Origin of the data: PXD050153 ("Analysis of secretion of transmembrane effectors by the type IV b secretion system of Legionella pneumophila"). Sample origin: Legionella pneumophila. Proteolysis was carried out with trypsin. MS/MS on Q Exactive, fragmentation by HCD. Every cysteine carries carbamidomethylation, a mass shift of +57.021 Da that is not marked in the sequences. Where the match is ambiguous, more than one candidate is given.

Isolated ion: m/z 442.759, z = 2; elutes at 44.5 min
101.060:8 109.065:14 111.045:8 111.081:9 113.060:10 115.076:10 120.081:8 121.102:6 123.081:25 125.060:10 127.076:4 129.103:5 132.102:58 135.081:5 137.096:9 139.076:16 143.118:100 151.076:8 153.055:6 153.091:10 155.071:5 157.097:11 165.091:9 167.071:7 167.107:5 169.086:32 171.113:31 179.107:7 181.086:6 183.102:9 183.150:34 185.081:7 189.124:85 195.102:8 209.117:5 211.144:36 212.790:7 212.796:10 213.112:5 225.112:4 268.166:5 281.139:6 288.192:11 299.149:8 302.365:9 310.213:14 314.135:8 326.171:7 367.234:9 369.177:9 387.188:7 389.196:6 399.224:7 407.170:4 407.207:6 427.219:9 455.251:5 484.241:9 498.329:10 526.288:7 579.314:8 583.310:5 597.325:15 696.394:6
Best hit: GLTDPIVGL
ID confidence: very high
Mods: none; Molecular formula: C40H69N9O13; Calculated mass: 883.5015 Da; Bond coverage: 6 of 8; Neutral mass: 883.503 Da
Fragment annotation: internal-VG-CO (129.103) | y1 (132.102) | a2 (143.118) | internal-VG (157.097) | b2 (171.113) | internal-PI-CO (183.150) | y2 (189.124) | internal-PI (211.144) | y3 (288.192) | internal-PIV (310.213) | internal-TDP (314.135) | internal-DPI (326.171) | internal-PIVG (367.234) | b4-H2O (369.177) | b4 (387.188) | internal-LTDP (427.219) | b5 (484.241) | y5 (498.329) | b6-H2O (579.314) | b6 (597.325) | b7 (696.394)